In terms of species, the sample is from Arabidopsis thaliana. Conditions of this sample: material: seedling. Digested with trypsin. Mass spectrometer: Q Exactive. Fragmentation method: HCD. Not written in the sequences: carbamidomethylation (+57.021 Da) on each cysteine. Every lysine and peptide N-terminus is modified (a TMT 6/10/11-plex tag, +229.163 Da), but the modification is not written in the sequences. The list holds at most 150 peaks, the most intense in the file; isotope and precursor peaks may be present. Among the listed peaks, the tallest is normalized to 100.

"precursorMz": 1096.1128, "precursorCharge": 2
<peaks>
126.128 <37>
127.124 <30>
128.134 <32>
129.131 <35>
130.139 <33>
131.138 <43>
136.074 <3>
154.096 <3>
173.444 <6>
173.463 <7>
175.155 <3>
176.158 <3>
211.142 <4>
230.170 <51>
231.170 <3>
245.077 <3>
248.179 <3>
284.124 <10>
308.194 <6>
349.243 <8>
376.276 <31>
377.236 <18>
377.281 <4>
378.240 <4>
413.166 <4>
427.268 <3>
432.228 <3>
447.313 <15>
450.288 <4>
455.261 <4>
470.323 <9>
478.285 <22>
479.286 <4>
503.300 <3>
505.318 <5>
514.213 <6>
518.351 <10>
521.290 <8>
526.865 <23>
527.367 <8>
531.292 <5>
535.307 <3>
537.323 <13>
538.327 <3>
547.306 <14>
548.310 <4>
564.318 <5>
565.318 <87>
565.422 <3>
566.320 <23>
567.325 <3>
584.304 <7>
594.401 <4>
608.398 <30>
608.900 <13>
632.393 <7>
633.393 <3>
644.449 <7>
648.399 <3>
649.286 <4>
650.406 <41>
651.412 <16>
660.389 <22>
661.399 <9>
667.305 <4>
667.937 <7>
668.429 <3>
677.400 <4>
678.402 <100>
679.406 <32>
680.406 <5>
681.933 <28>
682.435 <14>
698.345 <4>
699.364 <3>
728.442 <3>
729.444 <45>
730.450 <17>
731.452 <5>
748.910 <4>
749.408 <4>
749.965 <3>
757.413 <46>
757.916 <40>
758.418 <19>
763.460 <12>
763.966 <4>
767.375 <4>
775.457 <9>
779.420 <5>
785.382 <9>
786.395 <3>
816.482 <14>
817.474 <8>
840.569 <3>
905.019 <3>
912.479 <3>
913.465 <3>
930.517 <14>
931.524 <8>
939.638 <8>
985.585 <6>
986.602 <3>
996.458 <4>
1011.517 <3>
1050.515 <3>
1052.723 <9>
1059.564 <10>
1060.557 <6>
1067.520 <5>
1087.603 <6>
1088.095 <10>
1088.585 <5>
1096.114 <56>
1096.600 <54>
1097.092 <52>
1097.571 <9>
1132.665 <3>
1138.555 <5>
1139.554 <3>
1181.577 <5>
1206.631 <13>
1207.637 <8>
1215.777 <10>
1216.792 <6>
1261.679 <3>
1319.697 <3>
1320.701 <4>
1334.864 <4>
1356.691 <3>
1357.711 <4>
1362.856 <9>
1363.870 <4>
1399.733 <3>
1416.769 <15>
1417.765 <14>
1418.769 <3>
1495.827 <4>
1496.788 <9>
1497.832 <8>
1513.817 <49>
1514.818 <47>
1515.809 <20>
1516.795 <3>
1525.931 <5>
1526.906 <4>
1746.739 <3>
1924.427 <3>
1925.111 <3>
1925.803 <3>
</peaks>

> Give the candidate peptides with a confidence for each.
{"FTSLPPLFENSPNAAK": "99%"}

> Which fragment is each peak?
678.402 b_4, 565.318 b_3, 1096.114 p++, 230.170 intact tag, 1513.817 y_12, 1514.818 y_12 M+1, 757.413 y_12++, 729.444 y_5, 131.138 tag reporter, 650.406 a_4, 757.916 y_12++ M+1, 126.128 tag reporter, 129.131 tag reporter, 130.139 tag reporter, 679.406 b_4 M+1, 128.134 tag reporter, 376.276 y_1, 127.124 tag reporter, 566.320 b_3 M+1, 660.389 b_4-H2O, 478.285 b_2, 1515.809 y_12 M+2, 758.418 y_12++ M+2, 377.236 b_1, 730.450 y_5 M+1, 651.412 a_4 M+1, 447.313 y_2, 1416.769 y_11, 1417.765 y_11 M+1, 547.306 b_3-H2O, 816.482 y_6, 930.517 y_7, 1206.631 y_9, 537.323 a_3, 1088.095 p-NH3++ M+1, 518.351 y_3, 1059.564 y_8, 1496.788 y_12-NH3, 775.457 b_5, 349.243 a_1, 1207.637 y_9 M+1, 931.524 y_7 M+1, 632.393 y_4, 584.304 internal PPLFE, 985.585 b_7, 1060.557 y_8 M+1, 1087.603 p-NH3++, 680.406 b_4 M+2, 731.452 y_5 M+2, 450.288 a_2, 378.240 b_1 M+1, 1495.827 y_12-H2O, 377.281 y_1 M+1, 479.286 b_2 M+1, 698.345 internal PPLFEN, 548.310 b_3-H2O M+1, 633.393 y_4 M+1, 538.327 a_3 M+1, 1418.769 y_11 M+2, 567.325 b_3 M+2, 1132.665 b_8, 1399.733 y_11-NH3, 231.170 intact tag M+1